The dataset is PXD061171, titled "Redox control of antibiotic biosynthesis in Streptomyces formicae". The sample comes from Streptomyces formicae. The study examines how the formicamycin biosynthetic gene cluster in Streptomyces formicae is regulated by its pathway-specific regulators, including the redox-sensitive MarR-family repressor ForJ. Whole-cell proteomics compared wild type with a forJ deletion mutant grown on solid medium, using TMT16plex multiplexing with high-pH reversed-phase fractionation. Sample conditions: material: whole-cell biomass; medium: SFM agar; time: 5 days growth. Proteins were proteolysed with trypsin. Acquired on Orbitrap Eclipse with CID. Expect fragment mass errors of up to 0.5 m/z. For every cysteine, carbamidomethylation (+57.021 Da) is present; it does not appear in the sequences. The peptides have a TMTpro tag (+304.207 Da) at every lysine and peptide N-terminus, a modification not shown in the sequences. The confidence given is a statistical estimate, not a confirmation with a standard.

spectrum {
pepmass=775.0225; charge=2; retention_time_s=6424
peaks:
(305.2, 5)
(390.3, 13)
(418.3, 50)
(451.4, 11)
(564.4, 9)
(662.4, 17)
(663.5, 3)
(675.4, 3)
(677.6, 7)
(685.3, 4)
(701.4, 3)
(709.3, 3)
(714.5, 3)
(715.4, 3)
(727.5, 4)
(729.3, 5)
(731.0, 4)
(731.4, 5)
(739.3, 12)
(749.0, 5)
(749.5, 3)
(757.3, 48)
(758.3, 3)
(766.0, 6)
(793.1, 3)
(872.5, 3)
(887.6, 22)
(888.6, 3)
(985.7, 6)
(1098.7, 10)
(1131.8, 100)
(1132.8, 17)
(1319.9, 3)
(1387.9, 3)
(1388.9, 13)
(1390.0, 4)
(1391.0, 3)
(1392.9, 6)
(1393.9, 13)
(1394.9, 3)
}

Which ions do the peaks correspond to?
451.4: y1 +K, 564.4: y2 +L, 677.6: y3 +L, 887.6: y5 +PL, 1131.8: y7 +PF, 418.3: b1 +L, 662.4: b3 +PF, 872.5: b5 +PL, 985.7: b6 +L, 1098.7: b7 +L, 390.3: a1, 731.4: a4, 766.0: parent-H2O²⁺, 663.5: b3 13C, 888.6: y5 13C, 1132.8: y7 13C

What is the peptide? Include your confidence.
- LPFPLLLK	firm

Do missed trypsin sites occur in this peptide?
No.